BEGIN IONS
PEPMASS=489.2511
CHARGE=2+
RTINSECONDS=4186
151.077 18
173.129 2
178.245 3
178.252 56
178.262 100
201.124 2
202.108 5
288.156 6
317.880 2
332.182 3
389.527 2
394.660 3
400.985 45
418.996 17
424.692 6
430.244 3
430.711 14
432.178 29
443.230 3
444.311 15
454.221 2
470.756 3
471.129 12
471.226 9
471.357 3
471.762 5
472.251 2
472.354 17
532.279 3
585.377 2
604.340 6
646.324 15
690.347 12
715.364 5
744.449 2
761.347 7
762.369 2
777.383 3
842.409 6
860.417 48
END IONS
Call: SLSPFNDVV (99%)
Modifications: none
Elemental formula: C44H68N10O15
Error: +1.1 ppm
Matched intensity: 22%
Bonds covered: 6 of 8
From protein: E3 ubiquitin-protein ligase RNF213 (RNF213, Q63HN8)
Protein positions: 4116-4124
Organism: Homo sapiens
Neutral mass: 976.488 Da
Residues the ladder does not order: S1-L2, P4-F5
Annotated peaks: 173.129: a2, 201.124: b2, 288.156: b3, 332.182: y3, 532.279: b5, 646.324: b6, 690.347: y6, 761.347: b7, 777.383: y7, 842.409: b8-H2O, 860.417: b8

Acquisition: Sampled organism(s): Homo sapiens. The sample: material: brain tumor tissue; clinical group: medulloblastoma; extract: HLA class I immunoprecipitation (W6/32). Digestion enzyme: none used. Tandem mass spectra were obtained on Orbitrap Fusion Lumos by means of CID fragmentation.